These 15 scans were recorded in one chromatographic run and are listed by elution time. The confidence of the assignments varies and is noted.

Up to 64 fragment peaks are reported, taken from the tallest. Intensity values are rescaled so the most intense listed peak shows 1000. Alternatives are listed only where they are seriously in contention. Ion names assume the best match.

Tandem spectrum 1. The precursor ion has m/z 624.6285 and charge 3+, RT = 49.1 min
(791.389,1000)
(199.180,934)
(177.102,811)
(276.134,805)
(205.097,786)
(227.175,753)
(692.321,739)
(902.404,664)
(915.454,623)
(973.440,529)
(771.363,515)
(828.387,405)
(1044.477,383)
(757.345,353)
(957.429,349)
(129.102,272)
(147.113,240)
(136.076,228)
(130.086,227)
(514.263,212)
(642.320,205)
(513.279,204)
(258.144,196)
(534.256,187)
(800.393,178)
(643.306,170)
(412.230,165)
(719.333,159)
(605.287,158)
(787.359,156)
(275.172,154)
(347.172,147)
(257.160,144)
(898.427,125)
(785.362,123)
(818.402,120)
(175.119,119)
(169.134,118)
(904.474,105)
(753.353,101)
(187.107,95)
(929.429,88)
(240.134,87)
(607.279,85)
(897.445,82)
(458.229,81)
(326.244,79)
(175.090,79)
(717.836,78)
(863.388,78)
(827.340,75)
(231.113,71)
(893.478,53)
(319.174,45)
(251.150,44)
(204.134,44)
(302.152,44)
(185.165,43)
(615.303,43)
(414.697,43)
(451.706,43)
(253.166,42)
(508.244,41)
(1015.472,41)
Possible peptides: unidentified

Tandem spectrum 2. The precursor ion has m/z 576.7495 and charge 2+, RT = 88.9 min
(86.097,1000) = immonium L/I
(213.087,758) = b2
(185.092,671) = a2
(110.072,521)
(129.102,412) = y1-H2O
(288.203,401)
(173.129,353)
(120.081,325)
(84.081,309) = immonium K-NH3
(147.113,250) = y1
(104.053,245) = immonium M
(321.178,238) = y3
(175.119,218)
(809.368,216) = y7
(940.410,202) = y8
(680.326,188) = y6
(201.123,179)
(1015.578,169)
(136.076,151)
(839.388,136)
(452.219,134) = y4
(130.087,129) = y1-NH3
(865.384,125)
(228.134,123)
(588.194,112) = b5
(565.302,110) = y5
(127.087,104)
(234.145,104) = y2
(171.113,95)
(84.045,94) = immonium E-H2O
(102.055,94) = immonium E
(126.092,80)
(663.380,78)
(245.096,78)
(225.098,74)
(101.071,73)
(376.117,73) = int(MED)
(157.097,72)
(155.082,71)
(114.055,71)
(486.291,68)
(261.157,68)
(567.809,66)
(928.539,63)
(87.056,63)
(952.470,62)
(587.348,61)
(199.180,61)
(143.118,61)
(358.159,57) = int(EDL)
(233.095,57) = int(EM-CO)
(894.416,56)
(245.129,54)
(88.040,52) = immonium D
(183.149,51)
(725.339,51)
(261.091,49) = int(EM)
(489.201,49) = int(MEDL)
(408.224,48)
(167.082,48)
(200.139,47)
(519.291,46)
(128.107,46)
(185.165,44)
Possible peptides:
1. T(-18.01)EMEDLMSSK (prob. 60%)
2. TE(-18.01)MEDLMSSK (prob. 30%)
Species: Mus musculus

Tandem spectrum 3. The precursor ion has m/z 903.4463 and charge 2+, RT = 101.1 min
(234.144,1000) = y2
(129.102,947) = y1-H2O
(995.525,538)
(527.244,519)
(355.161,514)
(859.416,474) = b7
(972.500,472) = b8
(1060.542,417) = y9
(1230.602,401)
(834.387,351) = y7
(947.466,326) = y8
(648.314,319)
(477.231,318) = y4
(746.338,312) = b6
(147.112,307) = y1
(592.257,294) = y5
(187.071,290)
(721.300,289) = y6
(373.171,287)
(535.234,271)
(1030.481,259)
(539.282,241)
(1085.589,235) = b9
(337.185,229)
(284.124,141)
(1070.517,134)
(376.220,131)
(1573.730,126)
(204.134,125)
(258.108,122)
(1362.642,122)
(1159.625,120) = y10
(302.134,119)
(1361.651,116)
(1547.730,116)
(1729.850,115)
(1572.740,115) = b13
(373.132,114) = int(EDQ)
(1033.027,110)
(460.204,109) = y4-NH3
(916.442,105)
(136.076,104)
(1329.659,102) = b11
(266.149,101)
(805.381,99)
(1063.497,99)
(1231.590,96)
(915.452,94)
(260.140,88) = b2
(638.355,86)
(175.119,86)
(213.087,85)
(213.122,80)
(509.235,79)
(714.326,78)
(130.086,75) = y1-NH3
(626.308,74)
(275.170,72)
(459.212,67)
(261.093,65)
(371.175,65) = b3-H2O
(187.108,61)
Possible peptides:
1. KMEEEVLLLEDQN(+0.98)SK (prob. 95%)
Modified residues: deamidation on N13
Species: Mus musculus

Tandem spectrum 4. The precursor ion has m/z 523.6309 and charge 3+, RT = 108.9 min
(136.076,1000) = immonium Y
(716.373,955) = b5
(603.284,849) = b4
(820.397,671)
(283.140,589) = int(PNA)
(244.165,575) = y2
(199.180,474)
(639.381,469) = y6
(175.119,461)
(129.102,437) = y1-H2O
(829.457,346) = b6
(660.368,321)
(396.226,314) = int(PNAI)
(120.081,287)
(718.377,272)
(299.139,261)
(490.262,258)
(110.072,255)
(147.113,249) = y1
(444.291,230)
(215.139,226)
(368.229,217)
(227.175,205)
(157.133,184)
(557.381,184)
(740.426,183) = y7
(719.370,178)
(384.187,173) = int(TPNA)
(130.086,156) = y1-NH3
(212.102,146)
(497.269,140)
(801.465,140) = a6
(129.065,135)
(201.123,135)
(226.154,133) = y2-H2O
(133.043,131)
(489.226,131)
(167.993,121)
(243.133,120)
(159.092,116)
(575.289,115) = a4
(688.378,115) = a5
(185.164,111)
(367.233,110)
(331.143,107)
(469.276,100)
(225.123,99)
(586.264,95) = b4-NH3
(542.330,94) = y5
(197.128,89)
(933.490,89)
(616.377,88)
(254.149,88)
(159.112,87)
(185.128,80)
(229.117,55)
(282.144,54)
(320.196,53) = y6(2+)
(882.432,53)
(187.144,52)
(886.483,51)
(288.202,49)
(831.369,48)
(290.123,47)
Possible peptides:
1. (+26.02)-QRYEILTPNAIPK (prob. 80%)
2. another sequence or form (prob. 20%)

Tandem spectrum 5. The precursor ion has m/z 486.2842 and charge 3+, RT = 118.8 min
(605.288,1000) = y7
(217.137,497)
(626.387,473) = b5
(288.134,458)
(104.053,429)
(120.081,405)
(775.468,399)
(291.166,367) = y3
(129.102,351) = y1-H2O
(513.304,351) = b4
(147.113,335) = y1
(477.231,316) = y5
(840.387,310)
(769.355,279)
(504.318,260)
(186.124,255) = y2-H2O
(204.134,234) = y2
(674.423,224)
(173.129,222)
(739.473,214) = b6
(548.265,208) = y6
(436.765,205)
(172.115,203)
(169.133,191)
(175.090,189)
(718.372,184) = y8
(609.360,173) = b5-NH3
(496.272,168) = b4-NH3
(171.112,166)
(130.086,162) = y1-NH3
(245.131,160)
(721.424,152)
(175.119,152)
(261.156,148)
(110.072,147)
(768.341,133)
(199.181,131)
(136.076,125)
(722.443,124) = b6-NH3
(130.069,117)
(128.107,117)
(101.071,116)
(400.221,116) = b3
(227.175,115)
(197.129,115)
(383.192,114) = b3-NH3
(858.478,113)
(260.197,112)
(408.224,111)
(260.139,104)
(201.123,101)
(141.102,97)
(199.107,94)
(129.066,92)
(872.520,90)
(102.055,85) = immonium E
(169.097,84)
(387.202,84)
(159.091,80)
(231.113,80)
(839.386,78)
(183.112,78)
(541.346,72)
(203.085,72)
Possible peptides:
1. (+43.01)-EVKLLLLGAGESGK (prob. 90%)
Modified residues: carbamylation on the N-terminus

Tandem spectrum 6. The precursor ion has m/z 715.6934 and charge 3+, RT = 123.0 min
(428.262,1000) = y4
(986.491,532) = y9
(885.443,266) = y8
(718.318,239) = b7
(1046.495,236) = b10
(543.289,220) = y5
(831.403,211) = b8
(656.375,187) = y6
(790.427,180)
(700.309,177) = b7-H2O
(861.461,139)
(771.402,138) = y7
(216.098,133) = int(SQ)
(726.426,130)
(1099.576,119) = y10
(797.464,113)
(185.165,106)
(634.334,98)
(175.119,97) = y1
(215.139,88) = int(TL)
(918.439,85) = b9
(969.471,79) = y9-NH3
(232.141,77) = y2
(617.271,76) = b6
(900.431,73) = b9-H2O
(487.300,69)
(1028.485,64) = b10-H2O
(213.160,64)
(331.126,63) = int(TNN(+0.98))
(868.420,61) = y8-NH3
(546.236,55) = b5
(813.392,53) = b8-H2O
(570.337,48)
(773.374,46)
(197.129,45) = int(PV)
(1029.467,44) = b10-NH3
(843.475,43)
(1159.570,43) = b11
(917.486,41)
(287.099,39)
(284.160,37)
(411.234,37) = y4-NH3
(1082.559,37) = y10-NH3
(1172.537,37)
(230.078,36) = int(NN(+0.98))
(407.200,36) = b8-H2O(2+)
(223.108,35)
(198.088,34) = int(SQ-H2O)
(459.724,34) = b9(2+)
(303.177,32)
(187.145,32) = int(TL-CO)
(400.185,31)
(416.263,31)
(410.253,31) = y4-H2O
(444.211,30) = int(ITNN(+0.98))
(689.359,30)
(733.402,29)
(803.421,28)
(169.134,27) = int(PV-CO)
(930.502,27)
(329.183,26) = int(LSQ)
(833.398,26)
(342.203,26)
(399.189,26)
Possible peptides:
1. KAC(+57.02)ADATLSQITNN(+0.98)IDPVGR (prob. 98%)
Modified residues: carbamidomethylation on C3 and deamidation on N14
Species: Mus musculus

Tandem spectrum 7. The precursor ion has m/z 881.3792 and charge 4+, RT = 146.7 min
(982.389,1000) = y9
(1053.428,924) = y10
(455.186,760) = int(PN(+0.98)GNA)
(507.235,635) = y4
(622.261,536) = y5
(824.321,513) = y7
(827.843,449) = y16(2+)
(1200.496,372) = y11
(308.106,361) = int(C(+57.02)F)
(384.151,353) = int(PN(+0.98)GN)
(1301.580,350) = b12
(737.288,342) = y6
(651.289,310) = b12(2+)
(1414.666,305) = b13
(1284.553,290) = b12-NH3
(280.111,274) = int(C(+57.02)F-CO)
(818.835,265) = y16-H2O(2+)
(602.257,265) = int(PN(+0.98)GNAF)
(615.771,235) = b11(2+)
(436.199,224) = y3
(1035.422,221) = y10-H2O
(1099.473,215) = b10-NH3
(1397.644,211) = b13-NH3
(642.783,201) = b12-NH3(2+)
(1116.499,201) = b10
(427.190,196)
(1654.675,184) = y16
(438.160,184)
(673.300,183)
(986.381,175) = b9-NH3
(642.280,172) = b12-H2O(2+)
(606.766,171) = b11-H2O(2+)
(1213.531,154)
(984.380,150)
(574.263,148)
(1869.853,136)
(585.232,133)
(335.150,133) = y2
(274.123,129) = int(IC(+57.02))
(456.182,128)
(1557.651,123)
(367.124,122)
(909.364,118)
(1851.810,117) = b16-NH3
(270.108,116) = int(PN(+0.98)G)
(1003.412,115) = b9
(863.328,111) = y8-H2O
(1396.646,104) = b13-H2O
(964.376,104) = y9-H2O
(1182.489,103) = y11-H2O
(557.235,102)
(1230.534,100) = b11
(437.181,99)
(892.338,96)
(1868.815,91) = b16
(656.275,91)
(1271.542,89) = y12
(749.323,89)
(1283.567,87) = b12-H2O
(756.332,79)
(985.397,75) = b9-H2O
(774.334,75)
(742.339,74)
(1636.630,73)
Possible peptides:
1. QTFTGHESDINAIC(+57.02)FFPN(+0.98)GNAFATGSDDATC(+57.02)R (prob. 85%)
2. QTFTGHESDINAIC(+57.02)FFPNGN(+0.98)AFATGSDDATC(+57.02)R (prob. 5%)
Modified residues: carbamidomethylation on C14, deamidation on N18 and carbamidomethylation on C31
Species: Mus musculus

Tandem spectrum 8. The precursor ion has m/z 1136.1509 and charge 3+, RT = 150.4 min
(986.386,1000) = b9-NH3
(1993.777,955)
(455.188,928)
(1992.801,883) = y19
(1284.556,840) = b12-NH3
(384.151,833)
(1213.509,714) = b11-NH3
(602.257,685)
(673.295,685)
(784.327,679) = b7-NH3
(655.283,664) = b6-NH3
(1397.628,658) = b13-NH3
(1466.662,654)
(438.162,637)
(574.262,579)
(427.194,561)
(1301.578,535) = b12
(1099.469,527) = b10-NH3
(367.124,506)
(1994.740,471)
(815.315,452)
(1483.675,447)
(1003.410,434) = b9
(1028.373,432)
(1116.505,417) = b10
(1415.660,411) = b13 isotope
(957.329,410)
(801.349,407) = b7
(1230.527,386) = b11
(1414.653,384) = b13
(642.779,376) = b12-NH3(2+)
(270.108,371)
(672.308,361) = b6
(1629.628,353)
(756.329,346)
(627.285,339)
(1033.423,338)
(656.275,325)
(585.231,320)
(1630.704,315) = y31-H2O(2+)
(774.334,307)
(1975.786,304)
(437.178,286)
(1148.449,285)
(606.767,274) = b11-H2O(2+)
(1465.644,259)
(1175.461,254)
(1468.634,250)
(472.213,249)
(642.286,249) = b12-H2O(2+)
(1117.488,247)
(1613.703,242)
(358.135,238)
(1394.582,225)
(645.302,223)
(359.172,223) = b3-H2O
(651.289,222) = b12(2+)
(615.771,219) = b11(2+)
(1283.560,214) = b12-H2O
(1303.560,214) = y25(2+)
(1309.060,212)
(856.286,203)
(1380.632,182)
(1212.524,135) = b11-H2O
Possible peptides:
1. QTFTGHESDINAICFFPNGEAICTGSDDASCR (prob. 60%)
2. another sequence or form (prob. 40%)

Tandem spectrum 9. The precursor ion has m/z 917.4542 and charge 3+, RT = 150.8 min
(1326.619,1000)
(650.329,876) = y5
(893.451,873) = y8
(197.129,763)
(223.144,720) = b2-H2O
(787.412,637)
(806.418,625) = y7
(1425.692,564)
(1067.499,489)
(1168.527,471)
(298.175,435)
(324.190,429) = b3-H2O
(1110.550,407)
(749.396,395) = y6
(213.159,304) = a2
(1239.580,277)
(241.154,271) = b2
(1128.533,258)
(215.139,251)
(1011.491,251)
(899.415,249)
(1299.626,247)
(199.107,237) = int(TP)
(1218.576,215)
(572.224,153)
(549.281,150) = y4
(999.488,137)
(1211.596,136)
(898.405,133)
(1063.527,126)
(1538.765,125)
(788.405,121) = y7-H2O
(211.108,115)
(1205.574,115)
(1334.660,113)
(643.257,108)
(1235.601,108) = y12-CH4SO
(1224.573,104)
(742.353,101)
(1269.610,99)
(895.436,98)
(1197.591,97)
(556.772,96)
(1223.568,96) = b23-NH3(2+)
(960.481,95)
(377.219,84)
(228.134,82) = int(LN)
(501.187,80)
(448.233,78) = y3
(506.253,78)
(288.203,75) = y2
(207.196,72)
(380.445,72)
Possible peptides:
1. (+26.02)-LTTPTYGDLNHLVSATM(+15.99)SGVTTC(+57.02)LR (prob. 40%)
2. another sequence or form (prob. 60%)

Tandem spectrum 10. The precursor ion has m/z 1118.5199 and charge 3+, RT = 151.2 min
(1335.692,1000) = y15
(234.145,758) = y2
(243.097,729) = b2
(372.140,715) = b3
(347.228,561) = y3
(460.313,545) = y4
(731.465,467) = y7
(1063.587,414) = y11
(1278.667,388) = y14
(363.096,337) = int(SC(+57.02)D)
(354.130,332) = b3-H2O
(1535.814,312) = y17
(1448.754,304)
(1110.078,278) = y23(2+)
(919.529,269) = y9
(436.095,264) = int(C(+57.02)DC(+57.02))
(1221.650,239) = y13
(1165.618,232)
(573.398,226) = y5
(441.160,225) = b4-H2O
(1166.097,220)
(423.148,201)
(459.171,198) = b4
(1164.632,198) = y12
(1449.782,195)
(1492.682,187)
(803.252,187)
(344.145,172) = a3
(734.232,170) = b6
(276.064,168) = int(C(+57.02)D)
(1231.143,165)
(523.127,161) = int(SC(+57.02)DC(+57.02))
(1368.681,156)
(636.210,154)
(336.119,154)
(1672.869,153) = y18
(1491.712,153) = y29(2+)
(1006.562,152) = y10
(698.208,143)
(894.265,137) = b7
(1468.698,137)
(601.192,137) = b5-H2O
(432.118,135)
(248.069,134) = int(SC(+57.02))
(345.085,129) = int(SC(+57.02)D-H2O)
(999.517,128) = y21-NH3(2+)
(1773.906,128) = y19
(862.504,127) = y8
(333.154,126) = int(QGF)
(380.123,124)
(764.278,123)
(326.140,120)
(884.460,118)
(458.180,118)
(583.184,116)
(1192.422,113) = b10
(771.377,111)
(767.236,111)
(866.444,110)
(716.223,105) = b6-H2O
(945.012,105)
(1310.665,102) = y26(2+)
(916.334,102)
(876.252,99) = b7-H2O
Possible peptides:
1. (+42.01)-EAESC(+57.02)DC(+57.02)LQGFQLTHSLGGGTGSGMGTLLISK (prob. 85%)
2. another sequence or form (prob. 15%)
Modified residues: acetylation on the N-terminus, carbamidomethylation on C5 and carbamidomethylation on C7

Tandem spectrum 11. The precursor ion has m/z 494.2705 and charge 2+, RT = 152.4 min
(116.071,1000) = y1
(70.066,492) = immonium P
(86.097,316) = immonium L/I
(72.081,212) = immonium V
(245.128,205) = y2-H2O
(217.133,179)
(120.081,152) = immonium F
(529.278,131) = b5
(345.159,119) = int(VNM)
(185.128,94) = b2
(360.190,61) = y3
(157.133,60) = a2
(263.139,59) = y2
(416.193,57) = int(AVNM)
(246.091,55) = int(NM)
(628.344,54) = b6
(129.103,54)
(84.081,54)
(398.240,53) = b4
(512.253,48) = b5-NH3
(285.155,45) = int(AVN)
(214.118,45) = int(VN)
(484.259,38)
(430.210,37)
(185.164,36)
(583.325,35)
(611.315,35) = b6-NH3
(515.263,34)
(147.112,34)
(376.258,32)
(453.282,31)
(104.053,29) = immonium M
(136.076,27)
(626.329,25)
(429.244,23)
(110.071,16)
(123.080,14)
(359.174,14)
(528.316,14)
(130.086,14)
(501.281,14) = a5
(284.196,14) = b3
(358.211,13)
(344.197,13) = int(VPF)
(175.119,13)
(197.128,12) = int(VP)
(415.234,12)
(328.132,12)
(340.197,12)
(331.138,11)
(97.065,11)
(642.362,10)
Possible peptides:
1. LAVNMVPFP (prob. 99%)
Modified residues: none

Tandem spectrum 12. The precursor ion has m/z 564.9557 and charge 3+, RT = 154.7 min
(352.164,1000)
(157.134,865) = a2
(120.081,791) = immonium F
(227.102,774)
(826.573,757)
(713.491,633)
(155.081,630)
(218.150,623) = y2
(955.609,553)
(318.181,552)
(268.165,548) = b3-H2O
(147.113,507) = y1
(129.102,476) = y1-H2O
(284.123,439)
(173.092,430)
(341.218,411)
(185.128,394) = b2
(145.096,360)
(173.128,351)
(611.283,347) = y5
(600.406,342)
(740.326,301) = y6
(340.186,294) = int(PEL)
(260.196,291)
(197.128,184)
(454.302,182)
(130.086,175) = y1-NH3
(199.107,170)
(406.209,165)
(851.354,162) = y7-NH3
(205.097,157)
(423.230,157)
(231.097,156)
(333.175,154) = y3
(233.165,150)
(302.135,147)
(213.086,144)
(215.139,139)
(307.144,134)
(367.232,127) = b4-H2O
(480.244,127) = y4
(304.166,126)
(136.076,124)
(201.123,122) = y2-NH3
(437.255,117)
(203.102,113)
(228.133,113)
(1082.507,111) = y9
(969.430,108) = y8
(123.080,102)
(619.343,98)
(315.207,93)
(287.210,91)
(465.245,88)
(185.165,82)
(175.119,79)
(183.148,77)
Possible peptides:
1. ALTVPELTQQ(+0.98)MFDAK (prob. 98%)
Modified residues: deamidation on Q10

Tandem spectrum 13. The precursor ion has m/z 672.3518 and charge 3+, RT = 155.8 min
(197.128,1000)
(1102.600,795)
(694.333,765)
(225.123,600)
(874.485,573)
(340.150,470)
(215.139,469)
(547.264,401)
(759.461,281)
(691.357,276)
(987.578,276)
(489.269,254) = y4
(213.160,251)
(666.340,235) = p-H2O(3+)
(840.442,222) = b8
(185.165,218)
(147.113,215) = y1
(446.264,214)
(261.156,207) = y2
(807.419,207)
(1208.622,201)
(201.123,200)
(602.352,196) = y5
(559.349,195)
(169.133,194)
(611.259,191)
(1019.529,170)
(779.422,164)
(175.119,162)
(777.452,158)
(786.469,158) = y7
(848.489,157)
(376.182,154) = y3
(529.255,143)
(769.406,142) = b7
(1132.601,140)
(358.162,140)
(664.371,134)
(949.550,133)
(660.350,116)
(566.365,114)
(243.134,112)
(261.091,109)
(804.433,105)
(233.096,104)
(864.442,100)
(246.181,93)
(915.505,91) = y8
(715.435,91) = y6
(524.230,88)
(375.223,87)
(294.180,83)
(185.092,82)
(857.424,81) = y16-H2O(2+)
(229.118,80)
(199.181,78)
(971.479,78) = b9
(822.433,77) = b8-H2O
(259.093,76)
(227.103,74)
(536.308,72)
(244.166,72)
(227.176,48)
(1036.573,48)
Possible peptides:
1. (+42.01)-KIEDLGAAMEEALILDNK (prob. 55%)
2. K(+42.01)IEDLGAAMEEALILDNK (prob. 5%)
3. another sequence or form (prob. 40%)

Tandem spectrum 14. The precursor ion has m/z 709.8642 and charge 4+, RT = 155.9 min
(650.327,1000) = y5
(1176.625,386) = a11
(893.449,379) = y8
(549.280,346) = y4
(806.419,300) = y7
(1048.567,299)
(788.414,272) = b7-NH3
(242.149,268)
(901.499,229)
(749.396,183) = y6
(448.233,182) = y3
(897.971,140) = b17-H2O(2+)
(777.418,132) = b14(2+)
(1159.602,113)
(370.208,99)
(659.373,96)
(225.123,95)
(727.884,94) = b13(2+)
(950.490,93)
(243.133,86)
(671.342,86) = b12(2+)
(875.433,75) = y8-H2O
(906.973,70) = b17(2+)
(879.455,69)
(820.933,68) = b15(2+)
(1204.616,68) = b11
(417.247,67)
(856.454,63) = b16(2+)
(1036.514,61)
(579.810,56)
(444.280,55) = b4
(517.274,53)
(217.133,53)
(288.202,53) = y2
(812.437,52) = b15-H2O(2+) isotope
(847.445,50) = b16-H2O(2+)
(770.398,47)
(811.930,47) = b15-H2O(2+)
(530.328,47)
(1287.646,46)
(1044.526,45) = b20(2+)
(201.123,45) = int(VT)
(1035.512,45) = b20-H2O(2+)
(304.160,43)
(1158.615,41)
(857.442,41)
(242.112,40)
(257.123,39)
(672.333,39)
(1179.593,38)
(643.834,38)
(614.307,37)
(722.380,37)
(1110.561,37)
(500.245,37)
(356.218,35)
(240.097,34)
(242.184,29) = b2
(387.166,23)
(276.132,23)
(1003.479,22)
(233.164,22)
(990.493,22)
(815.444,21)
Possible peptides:
1. KLTTPTYGDLNHLVSATMSGVTTC(+57.02)LR (prob. 99%)
Modified residues: carbamidomethylation on C24

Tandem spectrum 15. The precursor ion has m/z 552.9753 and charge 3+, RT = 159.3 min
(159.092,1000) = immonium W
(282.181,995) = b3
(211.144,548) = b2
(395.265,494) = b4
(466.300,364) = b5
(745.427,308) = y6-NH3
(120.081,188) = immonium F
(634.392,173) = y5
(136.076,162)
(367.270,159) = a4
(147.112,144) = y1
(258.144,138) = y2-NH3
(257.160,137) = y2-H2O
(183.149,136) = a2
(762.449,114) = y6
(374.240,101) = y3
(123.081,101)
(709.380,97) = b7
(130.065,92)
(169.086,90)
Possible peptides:
1. (+26.02)-LAALADQWQFLVQK (prob. 90%)
Modified residues: an acetaldehyde adduct on the N-terminus
Species: Mus musculus

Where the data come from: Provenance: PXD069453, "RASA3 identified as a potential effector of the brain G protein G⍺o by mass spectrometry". Taxonomy: Mus musculus. Experimental condition: material: whole brain lysate immunoprecipitate; treatment: anti-Gαo IP, GDP; dose: 100 µM nucleotide; extract: gel plug in-gel tryptic digest. The digestion used trypsin. MS instrument: Q Exactive Plus.